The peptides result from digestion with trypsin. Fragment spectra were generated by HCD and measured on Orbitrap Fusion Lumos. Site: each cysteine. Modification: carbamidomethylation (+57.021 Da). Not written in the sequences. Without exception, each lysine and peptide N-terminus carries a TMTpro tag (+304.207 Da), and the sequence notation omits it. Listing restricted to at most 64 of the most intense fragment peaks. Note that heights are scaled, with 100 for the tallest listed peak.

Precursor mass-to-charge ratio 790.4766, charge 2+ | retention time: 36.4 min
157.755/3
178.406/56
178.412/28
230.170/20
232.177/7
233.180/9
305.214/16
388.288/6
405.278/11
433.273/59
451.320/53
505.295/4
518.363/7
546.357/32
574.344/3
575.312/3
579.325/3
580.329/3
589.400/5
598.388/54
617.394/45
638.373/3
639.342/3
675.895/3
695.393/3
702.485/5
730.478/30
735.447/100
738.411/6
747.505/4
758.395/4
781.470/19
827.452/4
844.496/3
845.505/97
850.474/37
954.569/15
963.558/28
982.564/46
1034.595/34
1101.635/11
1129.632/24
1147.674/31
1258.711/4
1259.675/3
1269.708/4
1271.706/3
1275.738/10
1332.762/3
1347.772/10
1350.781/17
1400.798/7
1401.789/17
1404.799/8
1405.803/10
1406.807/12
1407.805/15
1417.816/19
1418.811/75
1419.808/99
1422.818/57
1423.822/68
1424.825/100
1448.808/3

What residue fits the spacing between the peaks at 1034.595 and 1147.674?
The interval measures 113.079 and matches leucine or isoleucine (L/I), residue mass 113.084.

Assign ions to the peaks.
m/z 305.214: tag ion
m/z 405.278: a(1)
m/z 433.273: b(1)
m/z 451.320: y(1)
m/z 518.363: a(2)
m/z 546.357: b(2)
m/z 574.344: y(7)²⁺
m/z 589.400: a(3)
m/z 598.388: y(2)
m/z 617.394: b(3)
m/z 702.485: a(4)
m/z 730.478: b(4)
m/z 735.447: y(3)
m/z 781.470: p-H2O²⁺
m/z 845.505: b(5)
m/z 850.474: y(4)
m/z 954.569: a(6)
m/z 963.558: y(5)
m/z 982.564: b(6)
m/z 1034.595: y(6)
m/z 1101.635: a(7)
m/z 1129.632: b(7)
m/z 1147.674: y(7)

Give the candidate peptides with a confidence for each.
QLALDHFK - confident

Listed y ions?
y1, y2, y3, y4, y5, y6 and y7.

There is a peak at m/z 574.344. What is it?
m/z 574.344 represents y(7)²⁺, namely the last 7 residues (LALDHFK), charge 2+.

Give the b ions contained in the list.
b1, b2, b3, b4, b5, b6 and b7.

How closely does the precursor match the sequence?
Using the theoretical m/z of 790.4762, one obtains an error of +0.5 ppm.